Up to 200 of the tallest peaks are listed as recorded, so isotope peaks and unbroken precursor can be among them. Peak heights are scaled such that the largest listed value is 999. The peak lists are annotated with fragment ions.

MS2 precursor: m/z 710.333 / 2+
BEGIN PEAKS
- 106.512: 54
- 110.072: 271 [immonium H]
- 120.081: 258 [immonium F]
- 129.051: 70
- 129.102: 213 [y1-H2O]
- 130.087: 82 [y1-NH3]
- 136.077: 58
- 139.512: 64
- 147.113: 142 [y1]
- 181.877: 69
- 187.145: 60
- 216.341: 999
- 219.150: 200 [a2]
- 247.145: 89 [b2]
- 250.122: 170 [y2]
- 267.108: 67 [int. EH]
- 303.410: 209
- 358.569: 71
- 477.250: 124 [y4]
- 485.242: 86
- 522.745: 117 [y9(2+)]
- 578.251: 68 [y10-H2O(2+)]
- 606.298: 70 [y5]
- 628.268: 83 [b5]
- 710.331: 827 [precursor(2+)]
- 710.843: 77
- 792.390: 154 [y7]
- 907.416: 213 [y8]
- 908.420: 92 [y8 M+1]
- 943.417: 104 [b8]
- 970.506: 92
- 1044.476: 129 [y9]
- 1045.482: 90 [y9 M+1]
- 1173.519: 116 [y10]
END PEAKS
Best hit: VFEHDSVELNCK - 0.99
Formula: C61H94N16O21S
Monoisotopic mass: 1418.6500 Da
Backbone bonds with an ion: 8 of 11
Protein's organism: Homo sapiens
Order taken from the database: V1-F2, S6-V7, L9-N10

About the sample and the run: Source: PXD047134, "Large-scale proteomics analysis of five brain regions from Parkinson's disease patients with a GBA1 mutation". Sample species: Homo sapiens. Protease for the digest: trypsin. Acquisition details: instrument Q Exactive HF, fragmentation HCD.